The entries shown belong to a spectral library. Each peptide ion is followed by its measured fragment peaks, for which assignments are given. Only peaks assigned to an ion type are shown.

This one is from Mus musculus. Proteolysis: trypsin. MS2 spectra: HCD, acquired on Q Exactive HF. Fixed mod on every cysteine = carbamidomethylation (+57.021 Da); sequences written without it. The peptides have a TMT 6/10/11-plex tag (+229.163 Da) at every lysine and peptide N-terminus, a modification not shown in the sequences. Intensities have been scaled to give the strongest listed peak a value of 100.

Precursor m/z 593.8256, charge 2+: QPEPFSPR
120.081;21% [imm F] 158.093;13% [y1-NH3] 175.119;35% [y1] 185.092;4% [int. SP] 199.108;5% [int. PE-CO]
227.103;17% [int. PE] 230.170;100% [tag ion] 245.129;10% [y4-NH3 2+] 255.145;37% [y2-NH3] 272.172;16% [y2]
314.150;5% [int. PFS-H2O] 324.155;5% [int. PEP] 330.233;38% [a1] 332.160;13% [int. PFS] 342.177;10% [y3-NH3]
358.228;59% [b1] 359.203;6% [y3] 455.282;4% [b2] 556.329;9% [a3] 558.256;4% [int. PEPFS]
584.324;32% [b3] 586.300;8% [y5-NH3] 603.325;39% [y5] 800.452;4% [a5] 828.446;6% [b5]
829.420;30% [y7]
Chance of being right: 0.99

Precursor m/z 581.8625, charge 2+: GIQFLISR
120.081;49% [imm F] 158.093;27% [y1-NH3] 175.119;69% [y1] 201.124;5% [int. IS] 230.170;78% [tag ion]
233.165;7% [int. FL-CO] 242.150;13% [int. IQ] 244.140;3% [y2-H2O] 245.124;24% [y2-NH3] 248.139;6% [int. QF-CO]
259.197;11% [a1] 261.160;12% [int. FL] 262.151;17% [y2] 276.134;12% [int. QF] 287.191;23% [b1]
358.208;7% [y3-NH3] 372.281;21% [a2] 375.235;8% [y3] 389.218;16% [int. IQF] 400.276;40% [b2]
488.319;9% [y4] 500.340;12% [a3] 502.303;4% [int. IQFL] 528.335;100% [b3] 635.389;10% [y5]
647.408;33% [a4] 675.403;94% [b4] 760.492;16% [a5] 763.446;10% [y6] 788.487;43% [b5]
876.529;5% [y7] 901.573;6% [b6]
Chance of being right: 0.99